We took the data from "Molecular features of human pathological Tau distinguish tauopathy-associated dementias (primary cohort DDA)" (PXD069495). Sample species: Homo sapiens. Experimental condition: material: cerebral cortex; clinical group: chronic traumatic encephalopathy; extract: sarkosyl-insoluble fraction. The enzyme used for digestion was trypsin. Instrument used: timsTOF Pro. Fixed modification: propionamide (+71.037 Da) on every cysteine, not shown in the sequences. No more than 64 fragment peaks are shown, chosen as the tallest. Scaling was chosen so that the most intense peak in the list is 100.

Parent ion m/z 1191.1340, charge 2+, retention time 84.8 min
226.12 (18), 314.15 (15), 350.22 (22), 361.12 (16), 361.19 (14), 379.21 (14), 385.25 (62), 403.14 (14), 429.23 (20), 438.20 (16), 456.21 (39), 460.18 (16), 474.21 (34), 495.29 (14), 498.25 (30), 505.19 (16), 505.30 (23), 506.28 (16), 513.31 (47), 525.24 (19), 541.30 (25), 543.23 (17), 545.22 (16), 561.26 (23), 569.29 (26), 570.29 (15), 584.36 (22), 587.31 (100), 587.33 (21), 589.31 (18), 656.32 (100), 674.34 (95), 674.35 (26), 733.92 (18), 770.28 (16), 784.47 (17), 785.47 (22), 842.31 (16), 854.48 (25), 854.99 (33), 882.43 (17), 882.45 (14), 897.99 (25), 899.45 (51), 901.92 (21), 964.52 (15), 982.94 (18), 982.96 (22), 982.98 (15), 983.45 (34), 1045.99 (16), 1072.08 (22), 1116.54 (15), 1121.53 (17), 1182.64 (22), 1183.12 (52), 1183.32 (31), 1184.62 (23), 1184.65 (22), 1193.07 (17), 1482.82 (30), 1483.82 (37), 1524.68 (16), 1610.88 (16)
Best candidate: SADSLLSPQPSSNLSLSLAQPLR 0.90
PTMs: none
Molecular formula: C102H173N29O36
Theoretical neutral mass: 2380.2598 Da
Precursor mass error: -2.7 ppm
Matched intensity: 47%
Protein match: Nesprin-1 (SYNE1, Q8NF91)
Annotation:
385.25	y3
513.31	y4
584.36	y5
784.47	y7
1482.82	y14
1610.88	y15
854.48	y16^2+
897.99	y17^2+
474.21	b5
587.31	b6
674.34	b7
899.45	b9
456.21	b5-H2O
569.29	b6-H2O
656.32	b7-H2O
882.43	b9-NH3
1182.64	precursor-NH3^2+
429.23	internal DSLL
1483.82	y14 isotope